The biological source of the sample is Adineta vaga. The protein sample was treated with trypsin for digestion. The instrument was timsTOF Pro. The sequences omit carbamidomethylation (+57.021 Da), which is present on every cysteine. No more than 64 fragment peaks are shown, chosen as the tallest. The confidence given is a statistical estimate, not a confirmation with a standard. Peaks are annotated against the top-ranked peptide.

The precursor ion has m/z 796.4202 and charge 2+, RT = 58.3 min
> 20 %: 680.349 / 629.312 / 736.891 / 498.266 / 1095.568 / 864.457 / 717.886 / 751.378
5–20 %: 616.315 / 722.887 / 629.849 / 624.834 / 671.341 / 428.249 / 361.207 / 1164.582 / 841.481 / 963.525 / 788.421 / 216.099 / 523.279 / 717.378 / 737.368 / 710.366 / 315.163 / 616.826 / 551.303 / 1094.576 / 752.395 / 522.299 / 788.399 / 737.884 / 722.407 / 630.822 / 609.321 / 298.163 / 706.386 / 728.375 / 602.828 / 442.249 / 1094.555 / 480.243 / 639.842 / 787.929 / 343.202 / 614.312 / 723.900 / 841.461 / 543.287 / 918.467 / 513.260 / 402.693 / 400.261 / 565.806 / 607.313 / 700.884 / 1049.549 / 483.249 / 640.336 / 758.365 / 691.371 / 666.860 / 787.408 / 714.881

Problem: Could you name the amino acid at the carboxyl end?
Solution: Threonine, written T.

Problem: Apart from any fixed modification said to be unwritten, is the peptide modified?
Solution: No reportable modification.

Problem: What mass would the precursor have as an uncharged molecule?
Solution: 1590.826 Da [(m/z − 1.00728) × 2].

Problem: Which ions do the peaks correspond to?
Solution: b13^2 at 680.35, y5 at 629.31, b14^2 at 736.89, y4 at 498.27, b9 at 864.46, b8 at 751.38, b12^2 at 616.32, b13-H2O^2 at 671.34, b5 at 428.25, y3 at 361.21, y10 at 1164.58, b10 at 963.53, b3 at 216.10, y13^2 at 717.38, y14-NH3^2 at 737.37, y6-H2O at 710.37, b4 at 315.16, b11 at 1094.58, y11-NH3^2 at 630.82, y6 at 728.38, y3-H2O at 343.20, b7 at 614.31, y7 at 841.46, b6 at 543.29, b12-H2O^2 at 607.31, y9 at 1049.55, parent-H2O^2 at 787.41

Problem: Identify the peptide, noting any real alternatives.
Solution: TGGVLDAHLVMHQLT
Confidence: 0.99
Alternatives: none found

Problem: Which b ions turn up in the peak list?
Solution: b3, b4, b5, b6, b7, b8, b9, b10, b11, b12, b13 and b14.